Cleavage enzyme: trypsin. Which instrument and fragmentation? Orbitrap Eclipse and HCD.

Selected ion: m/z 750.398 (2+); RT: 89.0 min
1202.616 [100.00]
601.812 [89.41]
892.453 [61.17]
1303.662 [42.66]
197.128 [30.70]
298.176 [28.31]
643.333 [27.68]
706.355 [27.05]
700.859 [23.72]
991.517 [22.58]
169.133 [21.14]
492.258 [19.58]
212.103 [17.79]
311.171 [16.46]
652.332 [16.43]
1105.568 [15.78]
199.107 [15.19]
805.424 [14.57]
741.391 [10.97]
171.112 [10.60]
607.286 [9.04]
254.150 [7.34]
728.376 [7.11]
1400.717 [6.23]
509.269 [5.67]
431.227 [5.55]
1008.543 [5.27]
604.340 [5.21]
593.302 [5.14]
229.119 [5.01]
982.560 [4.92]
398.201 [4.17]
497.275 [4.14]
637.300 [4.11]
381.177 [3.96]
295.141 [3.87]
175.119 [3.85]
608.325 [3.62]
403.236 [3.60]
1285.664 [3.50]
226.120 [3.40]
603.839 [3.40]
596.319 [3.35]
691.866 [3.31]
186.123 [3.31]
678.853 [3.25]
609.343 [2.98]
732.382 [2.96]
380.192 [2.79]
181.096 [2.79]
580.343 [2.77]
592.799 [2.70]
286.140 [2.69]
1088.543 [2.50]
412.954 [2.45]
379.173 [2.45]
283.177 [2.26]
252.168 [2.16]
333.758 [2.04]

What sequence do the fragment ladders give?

The precursor m/z of 750.398 at charge 2+ translates to a neutral mass of 1498.781 Da.

Series: y; read from: C-terminus; start: water plus a proton (19.018):
y1 175.119: +156.101 = R
y3 379.173: +204.054 = a gap (could be G + M(+15.99), in either order)
y4 492.258: +113.085 = L/I
y5 607.286: +115.028 = D
y6 706.355: +99.069 = V
y7 805.424: +99.069 = V
y8 892.453: +87.029 = S
y9 991.517: +99.064 = V
y10 1105.568: +114.051 = N
y11 1202.616: +97.048 = P
y12 1303.662: +101.046 = T
y13 1400.717: +97.055 = P
Gap from the last y ion to MH+: 99.07 = V

b-ion ladder, read starting at the N-terminus, from a single proton (1.007):
b2 197.128: +196.121 = a gap (could be P + V, in either order)
b3 298.176: +101.048 = T
b5 509.269: +211.093 = a gap (could be N + P, in either order)
b 1008.543: +499.274 = residues left unassigned

These steps get as far as VPTPNVSVVDL(204.054 Da)R, leaving the gaps open. L stands for leucine or isoleucine, which have the same mass.

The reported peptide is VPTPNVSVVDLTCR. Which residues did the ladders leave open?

TC accounts for the 204.054 gap (calc. 204.057).
Peptide mass: 1498.781 Da (calculated).

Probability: 0.99
Labelled peaks: a2 169.13 | int. PT-CO 171.11 | y1 175.12 | int. PT-H2O 181.10 | b2 197.13 | int. PT 199.11 | int. PN 212.10 | int. DL 229.12 | b3 298.18 | int. PNV 311.17 | y3 379.17 | int. PNVS 398.20 | y4 492.26 | b5 509.27 | y11-H2O++ 592.80 | y11-NH3++ 593.30 | y11++ 601.81 | y5 607.29 | y12-H2O++ 643.33 | y12++ 652.33 | y13-H2O++ 691.87 | y13++ 700.86 | y6 706.36 | p-H2O++ 741.39 | y7 805.42 | y8 892.45 | y9 991.52 | b10 1008.54 | y10-NH3 1088.54 | y10 1105.57 | y11 1202.62 | y12-H2O 1285.66 | y12 1303.66 | y13 1400.72